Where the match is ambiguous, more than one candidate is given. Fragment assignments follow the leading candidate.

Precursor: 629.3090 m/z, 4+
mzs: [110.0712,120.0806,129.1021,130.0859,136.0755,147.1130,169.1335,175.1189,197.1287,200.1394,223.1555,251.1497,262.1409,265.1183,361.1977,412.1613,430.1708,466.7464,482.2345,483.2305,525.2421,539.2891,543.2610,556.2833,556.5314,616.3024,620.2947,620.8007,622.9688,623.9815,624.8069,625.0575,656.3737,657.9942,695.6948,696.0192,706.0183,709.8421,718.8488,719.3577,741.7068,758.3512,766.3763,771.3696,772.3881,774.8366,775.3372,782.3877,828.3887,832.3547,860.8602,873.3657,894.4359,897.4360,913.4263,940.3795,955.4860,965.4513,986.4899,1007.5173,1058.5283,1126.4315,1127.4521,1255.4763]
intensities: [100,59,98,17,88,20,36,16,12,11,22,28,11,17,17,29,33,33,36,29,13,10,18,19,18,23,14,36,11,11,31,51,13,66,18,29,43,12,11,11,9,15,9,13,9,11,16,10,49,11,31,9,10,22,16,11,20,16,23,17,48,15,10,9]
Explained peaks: 147.1130 = y1+, 262.1409 = y2+, 771.3696 = y7+, 828.3887 = y8+, 965.4513 = y9+, 483.2305 = y9++, 986.4899 = y18++, 657.9942 = y18+++, 695.6948 = y19+++, 556.2833 = y20++++, 430.1708 = b3+, 543.2610 = b4+, 718.8488 = b12++, 129.1021 = y1-H2O+, 130.0859 = y1-NH3+, 412.1613 = b3-H2O+, 525.2421 = b4-H2O+, 709.8421 = b12-H2O++, 766.3763 = b13-H2O++, 265.1183 = a2+, 624.8069 = precursor-H2O++++, 625.0575 = precursor-NH3++++, 169.1335 = int. PV-CO, 197.1287 = int. PV, 223.1555 = int. HL-CO, 251.1497 = int. HL, 110.0712 = imm(H), 120.0806 = imm(F), 136.0755 = imm(Y), 556.5314 = y20++++ isotope
Peptide matches:
  EYHLPVNREPNSLHGGFTGFDK (0.90)
Chemical formula: C113H164N32O34
Monoisotopic mass: 2513.2088 Da
Precursor error: -0.7 ppm
Cleavages seen: 9 of 21
Protein: Galactose mutarotase (Galm, Q8K157)
Position in protein: 94-115
Organism: Mus musculus

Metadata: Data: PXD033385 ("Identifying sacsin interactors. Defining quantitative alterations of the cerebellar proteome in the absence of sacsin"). Species in the dataset: Homo sapiens and Mus musculus. Conditions of this sample: strain: C57BL/6; material: cerebellum; genotype: wild type; extract: whole tissue lysate (8 M urea); method: Orbitrap Exploris 480. The proteins had been digested by trypsin. For these spectra the fragmentation method was HCD.